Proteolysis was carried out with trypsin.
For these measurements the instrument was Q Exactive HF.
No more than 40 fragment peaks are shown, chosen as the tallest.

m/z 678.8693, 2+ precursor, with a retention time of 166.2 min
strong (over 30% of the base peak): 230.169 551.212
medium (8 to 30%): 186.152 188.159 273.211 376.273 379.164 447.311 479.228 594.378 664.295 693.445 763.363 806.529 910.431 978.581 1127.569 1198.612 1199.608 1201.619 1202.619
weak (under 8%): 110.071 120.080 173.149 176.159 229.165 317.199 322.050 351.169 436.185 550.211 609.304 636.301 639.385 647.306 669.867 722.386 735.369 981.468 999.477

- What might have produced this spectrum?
  [TMT6plex]-C[Methylthio]GDLVFAK[TMT6plex] (almost certain)

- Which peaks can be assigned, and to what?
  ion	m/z
immonium F	120.080
intact tag	230.169
a1+	351.169
y1+	376.273
b1+	379.164
b2+	436.185
y2+	447.311
b3+	551.212
y3+	594.378
a4+	636.301
b4+	664.295
prec-H2O++	669.867
y4+	693.445
a5+	735.369
b5+	763.363
y5+	806.529
b6+	910.431
y7+	978.581
b7+	981.468

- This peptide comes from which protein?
  Hepatoma-derived growth factor (Hdgf, P51859, Mus musculus), residues 12 to 19; the same sequence is also encoded elsewhere (other genes: 1).

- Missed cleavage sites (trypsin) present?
  Zero.

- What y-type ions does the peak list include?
  y1, y2, y3, y4, y5 and y7.